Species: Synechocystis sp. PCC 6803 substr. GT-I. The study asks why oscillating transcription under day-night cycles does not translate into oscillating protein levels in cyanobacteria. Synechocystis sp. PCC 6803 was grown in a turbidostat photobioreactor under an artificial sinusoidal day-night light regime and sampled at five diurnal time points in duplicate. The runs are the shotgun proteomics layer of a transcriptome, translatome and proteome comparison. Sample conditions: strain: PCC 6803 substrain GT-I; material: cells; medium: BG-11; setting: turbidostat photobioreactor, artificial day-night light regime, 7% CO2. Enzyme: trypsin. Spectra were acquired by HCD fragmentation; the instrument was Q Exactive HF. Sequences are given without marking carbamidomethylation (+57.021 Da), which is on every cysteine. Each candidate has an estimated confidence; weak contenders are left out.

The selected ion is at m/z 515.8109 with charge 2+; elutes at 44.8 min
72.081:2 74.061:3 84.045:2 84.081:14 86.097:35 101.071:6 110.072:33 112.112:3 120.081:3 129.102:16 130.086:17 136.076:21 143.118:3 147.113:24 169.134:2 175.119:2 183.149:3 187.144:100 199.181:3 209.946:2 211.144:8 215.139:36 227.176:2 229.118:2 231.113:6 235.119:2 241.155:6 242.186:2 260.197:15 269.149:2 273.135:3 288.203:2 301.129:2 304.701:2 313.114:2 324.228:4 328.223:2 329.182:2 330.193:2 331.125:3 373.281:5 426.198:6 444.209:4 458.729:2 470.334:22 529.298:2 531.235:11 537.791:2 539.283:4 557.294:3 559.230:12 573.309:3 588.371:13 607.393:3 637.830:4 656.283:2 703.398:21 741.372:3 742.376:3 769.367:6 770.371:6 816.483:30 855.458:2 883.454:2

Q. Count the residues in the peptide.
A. Number of residues: 10.

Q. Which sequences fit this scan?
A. TLLDGGTILK (0.99)

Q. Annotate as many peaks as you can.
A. 147.113 y1, 260.197 y2, 373.281 y3, 588.371 y6, 703.398 y7, 816.483 y8, 215.139 b2, 328.223 b3, 557.294 b6, 129.102 y1-H2O, 130.086 y1-NH3, 242.186 y2-H2O, 539.283 b6-H2O, 74.061 a1, 187.144 a2, 529.298 a6, 199.181 LL-CO internal, 227.176 LL internal, 229.118 LD internal, 329.182 GGTI internal, 331.125 DGGT internal, 84.081 K-NH3 immonium, 86.097 L/I immonium

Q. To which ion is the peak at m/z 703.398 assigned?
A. The ion observed at m/z 703.398 is y7. It represents the last 7 residues (DGGTILK), charge 1+.

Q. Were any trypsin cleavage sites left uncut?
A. No missed sites.

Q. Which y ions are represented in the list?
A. y1, y2, y3, y6, y7 and y8.

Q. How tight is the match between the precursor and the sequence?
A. By calculation the m/z is 515.8108, which means an error of +0.2 ppm.